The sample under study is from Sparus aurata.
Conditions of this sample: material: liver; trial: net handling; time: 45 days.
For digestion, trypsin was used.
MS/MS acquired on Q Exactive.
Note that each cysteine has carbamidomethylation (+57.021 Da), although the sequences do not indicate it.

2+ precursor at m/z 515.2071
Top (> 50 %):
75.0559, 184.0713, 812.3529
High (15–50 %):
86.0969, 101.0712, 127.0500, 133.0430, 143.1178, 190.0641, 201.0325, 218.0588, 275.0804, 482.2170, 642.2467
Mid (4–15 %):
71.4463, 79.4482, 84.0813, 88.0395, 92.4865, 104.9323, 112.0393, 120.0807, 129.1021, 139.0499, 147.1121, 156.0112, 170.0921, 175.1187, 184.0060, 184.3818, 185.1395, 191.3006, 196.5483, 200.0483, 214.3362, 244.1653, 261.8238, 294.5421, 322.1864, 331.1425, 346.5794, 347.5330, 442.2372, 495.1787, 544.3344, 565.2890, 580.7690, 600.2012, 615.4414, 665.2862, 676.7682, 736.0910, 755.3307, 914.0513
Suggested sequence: GCGLCCRF (50%); or GCGICCRF (50%)
Measured neutral mass: 1028.400 Da
Peak assignments (best match):
  86.0969 immonium L/I
  120.0807 immonium F
  133.0430 immonium C(cam)
  190.0641 a2
  200.0483 b2-H2O
  218.0588 b2
  275.0804 b3
  322.1864 y2
  331.1425 int(CGL)
  482.2170 y3
  642.2467 y4
  755.3307 y5
  812.3529 y6